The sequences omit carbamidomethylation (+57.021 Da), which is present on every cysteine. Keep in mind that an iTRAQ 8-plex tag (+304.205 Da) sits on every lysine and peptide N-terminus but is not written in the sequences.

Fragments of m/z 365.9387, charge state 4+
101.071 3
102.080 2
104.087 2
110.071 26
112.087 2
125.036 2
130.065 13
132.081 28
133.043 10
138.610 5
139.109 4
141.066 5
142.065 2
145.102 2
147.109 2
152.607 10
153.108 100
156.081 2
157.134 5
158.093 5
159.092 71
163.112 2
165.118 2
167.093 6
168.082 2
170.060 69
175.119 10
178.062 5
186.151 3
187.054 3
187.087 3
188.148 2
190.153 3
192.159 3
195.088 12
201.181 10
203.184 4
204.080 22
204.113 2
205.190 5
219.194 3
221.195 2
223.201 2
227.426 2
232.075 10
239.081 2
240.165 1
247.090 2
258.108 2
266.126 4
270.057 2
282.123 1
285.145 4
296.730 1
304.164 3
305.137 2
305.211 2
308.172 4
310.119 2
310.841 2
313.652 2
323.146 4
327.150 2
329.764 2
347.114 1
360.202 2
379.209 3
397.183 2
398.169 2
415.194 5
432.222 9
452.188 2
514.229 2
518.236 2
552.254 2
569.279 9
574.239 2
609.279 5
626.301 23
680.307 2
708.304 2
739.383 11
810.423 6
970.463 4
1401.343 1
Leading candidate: WCAIGHQER (firm, 99%)
Modified residues: only the fixed ones
Elemental formula: C56[13C]7H97N20[15N]O17S
Calculated monoisotopic mass: 1459.7297 Da
Explained intensity: 36%
Bonds covered: 8 of 8
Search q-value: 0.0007
Assigned peaks:
  175.119 y1
  304.164 y2
  432.222 y3
  569.279 y4
  285.145 y4²⁺
  626.301 y5
  313.652 y5²⁺
  739.383 y6
  810.423 y7
  970.463 y8
  158.093 y1-NH3
  415.194 y3-NH3
  552.254 y4-NH3
  609.279 y5-NH3
  305.137 y5-NH3²⁺
  308.172 int(IGH)
  323.146 int(GHQ)
  379.209 int(AIGH)
  452.188 int(GHQE)
  101.071 Imm-Q
  110.071 Imm-H
  112.087 Imm-R-NH3
  133.043 Imm-C(cam)
  159.092 Imm-W
  305.211 whole tag

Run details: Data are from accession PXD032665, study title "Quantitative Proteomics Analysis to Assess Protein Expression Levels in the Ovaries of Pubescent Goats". The material is from Capra hircus. Recorded for this sample: strain: Anhui white goat; material: ovary; itraq mix: prepubertal and pubertal ovaries. The sample was digested using trypsin. The spectra were recorded on Q Exactive HF.